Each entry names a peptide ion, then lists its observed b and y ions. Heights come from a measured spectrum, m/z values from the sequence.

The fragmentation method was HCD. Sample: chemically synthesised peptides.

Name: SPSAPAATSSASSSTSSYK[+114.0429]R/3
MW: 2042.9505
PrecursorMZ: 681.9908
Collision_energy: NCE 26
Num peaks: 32
175.12 2 y1
185.09 8 b2
272.12 5 b3
343.16 17 b4
417.26 3 y2
428.22 5 y6(2+)
471.74 5 y7(2+)
515.25 5 y8(2+)
558.77 6 y9(2+)
580.32 8 y3
582.29 6 b7
594.29 2 y10(2+)
637.80 3 y11(2+)
667.35 17 y4
681.32 47 y12(2+)
683.34 4 b8
731.84 5 y13(2+)
754.38 24 y5
767.36 5 y14(2+)
851.41 100 y16(2+)
855.43 17 y6
857.40 4 b10
886.92 7 y17(2+)
928.44 6 b11
930.44 13 y18(2+)
942.46 14 y7
1015.47 3 b12
1029.50 11 y8
1102.50 4 b13
1116.53 10 y9
1187.57 3 y10
1274.60 3 y11

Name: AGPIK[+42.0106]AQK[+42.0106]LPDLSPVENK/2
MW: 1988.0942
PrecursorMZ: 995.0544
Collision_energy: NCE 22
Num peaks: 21
261.16 5 y2
339.20 5 b4
390.20 7 y3
509.31 30 b5
580.35 20 b6
586.32 35 y5
673.35 17 y6
708.40 5 b7
786.44 6 y7
825.96 7 y14(2+)
878.51 31 b8
931.03 21 y16(2+)
991.59 93 b9
998.52 100 y9
1111.60 33 y10
1281.70 16 y11
1316.76 15 b12
1403.79 25 b13
1409.76 7 y12
1480.80 24 y13
1599.91 6 b15

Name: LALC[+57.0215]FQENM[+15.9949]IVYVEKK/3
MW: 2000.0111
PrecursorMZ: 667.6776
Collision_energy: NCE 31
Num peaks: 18
147.11 25 y1
185.13 82 b2
275.21 33 y2
298.21 13 b3
404.25 25 y3
503.32 37 y4
666.38 100 y5
698.86 10 y11(2+)
765.45 65 y6
772.39 49 y12(2+)
852.41 46 y13(2+)
862.41 24 b7
878.53 41 y7
908.95 23 y14(2+)
1025.57 9 y8
1123.49 23 b9
1139.61 9 y9
1268.66 9 y10